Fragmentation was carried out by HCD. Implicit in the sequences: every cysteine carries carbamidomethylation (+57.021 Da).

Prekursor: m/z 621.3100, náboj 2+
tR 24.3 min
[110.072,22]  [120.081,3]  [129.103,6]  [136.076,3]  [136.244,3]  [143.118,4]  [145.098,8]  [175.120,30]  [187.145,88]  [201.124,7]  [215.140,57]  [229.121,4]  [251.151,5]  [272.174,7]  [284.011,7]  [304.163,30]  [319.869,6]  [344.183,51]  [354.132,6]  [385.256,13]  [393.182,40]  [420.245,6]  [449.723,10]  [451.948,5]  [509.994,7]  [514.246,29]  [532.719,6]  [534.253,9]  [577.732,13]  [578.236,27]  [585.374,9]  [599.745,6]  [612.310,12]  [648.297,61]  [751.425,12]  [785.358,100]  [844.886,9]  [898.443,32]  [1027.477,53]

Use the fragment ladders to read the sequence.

Taking the precursor at m/z 621.3100 with its charge of 2+, we get a neutral mass of 1240.605 Da.

Reading from the C-terminal end, the y series starts at water plus a proton (19.018):
y1 175.120: +156.102 = R
y2 304.163: +129.043 = E
y4 534.253: +230.090 = possibly E + T, or M + V
y5 648.297: +114.044 = N
y6 785.358: +137.061 = H
y7 898.443: +113.085 = L/I
y8 1027.477: +129.034 = E
From the end of the y ladder to the whole peptide (MH+): 214.14 = possibly L/I + T

b ions in order from the N-terminus, measured from a proton (1.007):
b2 215.140: +214.133 = possibly L/I + T
b3 344.183: +129.043 = E

Reading, N- to C-terminus: [gap 214.133]ELHN[gap 230.090]ER (unresolved stretches are given as masses). I and L are not distinguished.

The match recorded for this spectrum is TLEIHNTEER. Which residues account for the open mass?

The gap of 214.133 is TL, calculated 214.132.
The gap of 230.090 is TE, calculated 230.090.
Total: 1240.605 Da calculated, 1240.605 Da from the precursor.

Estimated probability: 99%
Annotated peaks: y1 (175.120), y2 (304.163), y4 (534.253), y5 (648.297), y6 (785.358), y6^2+ (393.182), y7 (898.443), y7^2+ (449.723), y8 (1027.477), y8^2+ (514.246), b2 (215.140), b3 (344.183), a2 (187.145), precursor-H2O^2+ (612.310), int IH (251.151), imm H (110.072)